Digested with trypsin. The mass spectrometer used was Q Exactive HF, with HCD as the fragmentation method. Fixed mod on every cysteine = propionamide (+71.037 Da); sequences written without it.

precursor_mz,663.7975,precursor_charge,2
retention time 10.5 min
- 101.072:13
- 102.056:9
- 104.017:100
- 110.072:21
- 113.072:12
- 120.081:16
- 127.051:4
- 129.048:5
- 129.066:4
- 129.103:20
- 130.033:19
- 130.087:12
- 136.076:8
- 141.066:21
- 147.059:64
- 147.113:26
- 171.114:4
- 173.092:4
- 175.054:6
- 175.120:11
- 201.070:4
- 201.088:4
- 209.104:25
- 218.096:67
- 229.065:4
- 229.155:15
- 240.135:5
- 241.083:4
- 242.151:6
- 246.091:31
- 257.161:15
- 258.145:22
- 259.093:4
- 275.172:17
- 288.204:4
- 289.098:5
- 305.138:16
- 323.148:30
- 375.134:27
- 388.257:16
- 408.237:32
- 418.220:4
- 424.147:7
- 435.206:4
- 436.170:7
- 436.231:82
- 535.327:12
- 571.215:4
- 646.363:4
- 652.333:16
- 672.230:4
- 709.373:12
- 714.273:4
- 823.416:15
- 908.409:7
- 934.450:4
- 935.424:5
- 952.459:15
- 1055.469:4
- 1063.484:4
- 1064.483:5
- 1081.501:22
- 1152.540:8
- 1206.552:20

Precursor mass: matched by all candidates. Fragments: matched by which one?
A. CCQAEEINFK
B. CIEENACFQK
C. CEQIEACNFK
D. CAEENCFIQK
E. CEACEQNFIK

It's D: CAEENCFIQK. Matched b and y ions per candidate: 2 for A, 3 for B, 2 for C, 11 for D and 4 for E.

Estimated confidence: 0.99
Peak identities: {"imm Q": 101.072, "imm E": 102.056, "imm F": 120.081, "y1-H2O": 129.103, "y1-NH3": 130.087, "a1": 147.059, "y1": 147.113, "a2": 218.096, "b2": 246.091, "y2-H2O": 257.161, "y2-NH3": 258.145, "y2": 275.172, "b3": 375.134, "y3": 388.257, "internal CFI": 435.206, "y4": 535.327, "y5": 709.373, "y6": 823.416, "y7-H2O": 934.450, "y7-NH3": 935.424, "y7": 952.459, "y8-H2O": 1063.484, "y8-NH3": 1064.483, "y8": 1081.501, "y9": 1152.540}